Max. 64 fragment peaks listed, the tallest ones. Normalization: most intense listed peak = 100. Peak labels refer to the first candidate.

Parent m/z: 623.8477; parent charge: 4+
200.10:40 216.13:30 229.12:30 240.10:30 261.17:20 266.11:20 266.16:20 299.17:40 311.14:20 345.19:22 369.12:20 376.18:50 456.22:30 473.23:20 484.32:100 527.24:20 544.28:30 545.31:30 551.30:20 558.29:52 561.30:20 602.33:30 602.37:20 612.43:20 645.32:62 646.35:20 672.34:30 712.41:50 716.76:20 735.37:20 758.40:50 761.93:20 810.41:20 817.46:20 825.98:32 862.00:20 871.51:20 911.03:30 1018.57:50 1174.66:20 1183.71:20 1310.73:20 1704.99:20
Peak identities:
484.32	y4
612.43	y5 +K
712.41	y12++
761.93	y13++ +V
825.98	y14++ +Q
911.03	y16++ +VA
1174.66	y21++
473.23	b5
544.28	b6 +A
672.34	b7 +Q
1310.73	b13
817.46	y14-NH3++
1704.99	y15-NH3
456.22	b5-NH3
527.24	b6-NH3
216.13	a3
299.17	AQV internal
First choice: SGVTQAQVAQVLQQAYAHKPLVR [90%]
Modifications: none
Calculated monoisotopic mass: 2491.3659 Da
Error: -1.7 ppm
Matched intensity: 42%
Bond coverage: 10 of 22
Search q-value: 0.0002
Protein: N-acetyl-gamma-glutamyl-phosphate reductase (argC, P11446)
Precursor neutral mass: 2491.362 Da
Order not shown by the fragments: S1-G2, V3-Q5, V8-A9, L12-Q13, Q14-H18, P20-R23

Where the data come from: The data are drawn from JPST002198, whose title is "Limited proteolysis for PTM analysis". The proteins were cleaved with trypsin. The mass spectrometer used for acquisition was TripleTOF 5600.